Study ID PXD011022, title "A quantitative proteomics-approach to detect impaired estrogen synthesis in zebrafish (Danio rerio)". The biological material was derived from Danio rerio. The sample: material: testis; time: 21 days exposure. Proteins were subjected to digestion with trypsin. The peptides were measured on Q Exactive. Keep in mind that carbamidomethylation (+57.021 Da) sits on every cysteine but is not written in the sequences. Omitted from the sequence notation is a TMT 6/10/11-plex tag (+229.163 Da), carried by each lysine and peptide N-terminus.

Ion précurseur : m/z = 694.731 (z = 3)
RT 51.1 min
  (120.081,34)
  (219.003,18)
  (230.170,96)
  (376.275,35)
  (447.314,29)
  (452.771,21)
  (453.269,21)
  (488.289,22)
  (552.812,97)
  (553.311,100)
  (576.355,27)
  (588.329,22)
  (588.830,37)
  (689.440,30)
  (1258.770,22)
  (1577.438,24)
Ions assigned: 376.28 y1 +K, 447.31 y2 +A, 576.36 y3 +E, 689.44 y4 +L, 452.77 b4++, 488.29 b5++ +A, 552.81 b6++ +E, 588.33 b7++ +A, 120.08 imm F, 230.17 cleaved tag, 453.27 b4++ iso1, 553.31 b6++ iso1
Assignment: MKGEAEAFALEAK 0.99
Modifications: only the fixed ones | Molecular formula: C85[13C]12H159N18[15N]3O26S | Calculated mass: 2081.1799 Da | Cleavages seen: 8 of 12 | Species: Danio rerio | Observed mass: 2081.171 Da